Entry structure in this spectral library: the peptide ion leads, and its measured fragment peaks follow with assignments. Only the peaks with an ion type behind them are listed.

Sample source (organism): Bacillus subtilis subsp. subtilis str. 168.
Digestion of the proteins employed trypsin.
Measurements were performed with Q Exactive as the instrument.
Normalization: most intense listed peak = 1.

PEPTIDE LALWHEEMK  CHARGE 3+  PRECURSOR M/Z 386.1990
104.053 ... 0.104 "immonium M"
110.072 ... 0.326 "immonium H"
129.102 ... 0.468 "y1-H2O"
130.086 ... 0.288 "y1-NH3"
147.113 ... 0.471 "y1"
157.134 ... 1.000 "a2"
159.092 ... 0.934 "immonium W"
185.129 ... 0.230 "b2"
261.126 ... 0.051 "y2-NH3"
267.108 ... 0.173 "int(HE)"
278.154 ... 0.280 "y2"
324.144 ... 0.157 "int(WH)"
378.142 ... 0.103 "int(HEE-H2O)"
389.187 ... 0.072 "y3-H2O"
396.150 ... 0.156 "int(HEE)"
407.195 ... 0.063 "y3"
430.191 ... 0.054 "y6++"
437.231 ... 0.063 "int(LWH)"
453.188 ... 0.071 "int(WHE)"
518.228 ... 0.063 "y4-H2O"
527.190 ... 0.074 "int(HEEM)"
536.241 ... 0.172 "y4"
582.230 ... 0.104 "int(WHEE)"
673.297 ... 0.406 "y5"
859.372 ... 0.224 "y6"
Confidence in the match: confident

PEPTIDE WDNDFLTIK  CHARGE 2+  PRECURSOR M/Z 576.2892
120.081 ... 0.444 "immonium F"
129.102 ... 0.577 "y1-H2O"
130.086 ... 0.271 "y1-NH3"
147.113 ... 0.574 "y1"
159.092 ... 1.000 "immonium W"
260.197 ... 0.158 "y2"
361.245 ... 0.285 "y3"
474.330 ... 0.096 "y4"
514.158 ... 0.152 "b4-NH3"
850.466 ... 0.161 "y7"
965.497 ... 0.302 "y8"
Confidence in the match: confident